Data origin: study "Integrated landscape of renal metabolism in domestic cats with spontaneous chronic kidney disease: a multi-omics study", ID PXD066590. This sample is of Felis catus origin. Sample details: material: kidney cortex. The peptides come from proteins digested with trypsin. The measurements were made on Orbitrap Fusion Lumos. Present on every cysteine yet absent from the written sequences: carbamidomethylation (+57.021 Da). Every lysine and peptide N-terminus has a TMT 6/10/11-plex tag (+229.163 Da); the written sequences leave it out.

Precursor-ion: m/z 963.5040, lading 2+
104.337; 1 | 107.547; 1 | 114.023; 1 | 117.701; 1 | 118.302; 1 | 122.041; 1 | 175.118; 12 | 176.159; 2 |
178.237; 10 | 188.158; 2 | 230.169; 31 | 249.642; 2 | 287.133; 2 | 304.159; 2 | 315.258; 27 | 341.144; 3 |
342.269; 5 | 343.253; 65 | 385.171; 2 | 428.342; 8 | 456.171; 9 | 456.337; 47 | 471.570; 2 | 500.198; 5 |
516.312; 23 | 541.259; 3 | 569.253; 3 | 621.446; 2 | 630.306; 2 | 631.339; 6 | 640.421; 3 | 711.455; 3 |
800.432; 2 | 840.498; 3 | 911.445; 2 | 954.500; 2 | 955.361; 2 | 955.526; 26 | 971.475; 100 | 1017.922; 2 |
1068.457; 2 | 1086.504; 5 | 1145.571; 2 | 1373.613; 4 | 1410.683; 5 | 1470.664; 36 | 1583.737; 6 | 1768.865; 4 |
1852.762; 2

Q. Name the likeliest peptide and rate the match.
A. IIPSAEDPNEDIVER (confidence 0.99)

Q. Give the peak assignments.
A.
971.475: y8+
343.253: b1+
456.337: b2+
1470.664: y13+
230.169: cleaved tag
315.258: a1+
955.526: b7+
516.312: y4+
175.118: y1+
456.171: internal-EDPN
428.342: a2+
631.339: y5+
1583.737: y14+
1410.683: b11+
1086.504: y9+
500.198: internal-PSAED
1373.613: y12+
840.498: b6+
640.421: b4+
569.253: internal-PNEDI
341.144: internal-PNE
711.455: b5+
385.171: internal-PSAE
287.133: y2-NH3+
304.159: y2+
954.500: precursor-H2O++

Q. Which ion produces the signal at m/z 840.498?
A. m/z 840.498: b6+, the first 6 residues (IIPSAE), charge 1+.

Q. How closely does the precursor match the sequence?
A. By calculation the m/z is 963.5045, which means an error of -0.5 ppm.

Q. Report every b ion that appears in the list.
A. b1, b2, b4, b5, b6, b7 and b11.